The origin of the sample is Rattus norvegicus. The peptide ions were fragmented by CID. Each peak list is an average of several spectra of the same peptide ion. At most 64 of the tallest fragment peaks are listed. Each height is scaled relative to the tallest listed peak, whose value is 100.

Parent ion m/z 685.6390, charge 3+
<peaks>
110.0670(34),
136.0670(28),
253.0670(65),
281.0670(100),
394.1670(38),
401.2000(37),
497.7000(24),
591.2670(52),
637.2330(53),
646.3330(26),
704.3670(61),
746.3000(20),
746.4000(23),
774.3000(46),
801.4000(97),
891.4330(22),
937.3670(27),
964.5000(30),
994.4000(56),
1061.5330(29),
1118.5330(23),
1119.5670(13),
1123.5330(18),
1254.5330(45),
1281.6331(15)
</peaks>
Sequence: C[Pyro-carbamidomethyl]HLQDHYGPYPLAESER [99%]
Mods: cyclised carbamidomethylation on C1 | Calculated mass: 2053.8952 Da | Protein match: Connector enhancer of kinase suppressor of ras 2 (Cnksr2, Q9Z1T4) | Organism: Rattus norvegicus
Assigned peaks:
<peaks>
110.0670(34) ?,
136.0670(28) ?,
253.0670(65) a2,
281.0670(100) b2,
394.1670(38) b3,
401.2000(37) y7²⁺,
497.7000(24) b8²⁺,
591.2670(52) y5,
637.2330(53) b5,
646.3330(26) ?,
704.3670(61) y6,
746.3000(20) a6,
746.4000(23) ?,
774.3000(46) b6,
801.4000(97) y7,
891.4330(22) ?,
937.3670(27) b7,
964.5000(30) y8,
994.4000(56) b8,
1061.5330(29) y9,
1118.5330(23) y10,
1119.5670(13) ?,
1123.5330(18) ?,
1254.5330(45) b10,
1281.6331(15) y11
</peaks>